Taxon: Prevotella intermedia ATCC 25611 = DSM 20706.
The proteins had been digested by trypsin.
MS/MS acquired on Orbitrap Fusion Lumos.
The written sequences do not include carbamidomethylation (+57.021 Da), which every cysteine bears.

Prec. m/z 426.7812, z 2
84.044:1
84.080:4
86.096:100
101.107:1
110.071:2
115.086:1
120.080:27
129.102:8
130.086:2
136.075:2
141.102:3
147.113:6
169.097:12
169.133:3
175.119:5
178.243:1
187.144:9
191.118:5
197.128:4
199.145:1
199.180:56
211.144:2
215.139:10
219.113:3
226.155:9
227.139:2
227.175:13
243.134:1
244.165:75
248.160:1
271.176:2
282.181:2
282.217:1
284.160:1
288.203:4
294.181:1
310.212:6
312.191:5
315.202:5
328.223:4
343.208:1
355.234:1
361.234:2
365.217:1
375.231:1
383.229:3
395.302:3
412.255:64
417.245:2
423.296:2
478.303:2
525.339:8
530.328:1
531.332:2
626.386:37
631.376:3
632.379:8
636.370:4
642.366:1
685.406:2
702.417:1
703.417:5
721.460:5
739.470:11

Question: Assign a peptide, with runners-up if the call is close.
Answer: {"LLTLPAPK": 0.99}

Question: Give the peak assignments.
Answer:
imm. K-NH3: 84.08
imm. L/I: 86.10
imm. K: 101.11
y1-H2O+: 129.10
y1-NH3+: 130.09
int PA-CO: 141.10
y1+: 147.11
int PA: 169.10
int LT-CO: 187.14
int LT-H2O: 197.13
a2+: 199.18
int LP: 211.14
int LT: 215.14
y2-H2O+: 226.16
y2-NH3+: 227.14
b2+: 227.18
y2+: 244.17
int LPA: 282.18
int TLP-H2O: 294.18
b3-H2O+: 310.21
int TLP: 312.19
y3+: 315.20
b3+: 328.22
y7-H2O++: 361.23
int TLPA: 383.23
y4+: 412.26
b4-H2O+: 423.30
y5+: 525.34
y6+: 626.39
y7-H2O+: 721.46
y7+: 739.47

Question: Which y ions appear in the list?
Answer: y1, y2, y3, y4, y5, y6 and y7.

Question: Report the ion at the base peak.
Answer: The identity of the m/z 86.096 peak is imm. L/I: the immonium ion of leucine or isoleucine.

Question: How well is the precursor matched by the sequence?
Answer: The theoretical value, m/z 426.7813, yields a relative error of -0.2 ppm.